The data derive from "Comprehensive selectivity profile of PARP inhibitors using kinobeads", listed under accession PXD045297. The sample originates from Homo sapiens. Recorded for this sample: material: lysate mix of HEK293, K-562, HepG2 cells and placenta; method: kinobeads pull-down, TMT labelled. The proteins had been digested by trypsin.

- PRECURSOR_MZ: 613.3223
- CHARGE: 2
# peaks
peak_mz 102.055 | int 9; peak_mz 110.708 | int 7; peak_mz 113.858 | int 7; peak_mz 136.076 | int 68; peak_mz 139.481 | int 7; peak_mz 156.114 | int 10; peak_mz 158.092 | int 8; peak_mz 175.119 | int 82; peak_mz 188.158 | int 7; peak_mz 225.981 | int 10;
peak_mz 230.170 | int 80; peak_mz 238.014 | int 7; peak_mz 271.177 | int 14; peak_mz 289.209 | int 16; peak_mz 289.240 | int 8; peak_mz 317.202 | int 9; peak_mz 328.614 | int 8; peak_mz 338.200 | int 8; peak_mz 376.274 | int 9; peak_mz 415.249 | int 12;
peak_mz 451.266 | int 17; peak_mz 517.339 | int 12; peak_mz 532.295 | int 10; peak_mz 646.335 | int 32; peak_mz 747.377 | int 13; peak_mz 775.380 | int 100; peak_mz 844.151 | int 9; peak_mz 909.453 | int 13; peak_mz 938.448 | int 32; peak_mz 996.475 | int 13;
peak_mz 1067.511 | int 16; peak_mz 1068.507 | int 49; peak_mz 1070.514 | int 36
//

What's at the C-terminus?
Residue: arginine (R).

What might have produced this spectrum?
(tmt)-SAGSNEYLR
Match probability: 99%
Next best: none

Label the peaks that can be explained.
175.119	y1
451.266	y3
909.453	y8
317.202	b1
532.295	b4
646.335	b5
775.380	b6
938.448	b7
158.092	y1-NH3
271.177	y2-NH3
289.209	a1
102.055	imm(E)
136.076	imm(Y)
230.170	cleaved tag

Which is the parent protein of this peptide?
Mitogen-activated protein kinase kinase kinase 5 (MAP3K5, Q99683), residues 955 to 963.

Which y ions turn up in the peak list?
y1, y3 and y8.

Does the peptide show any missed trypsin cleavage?
Zero.

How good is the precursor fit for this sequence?
Taking 613.3224 as the calculated m/z, the error equals -0.1 ppm.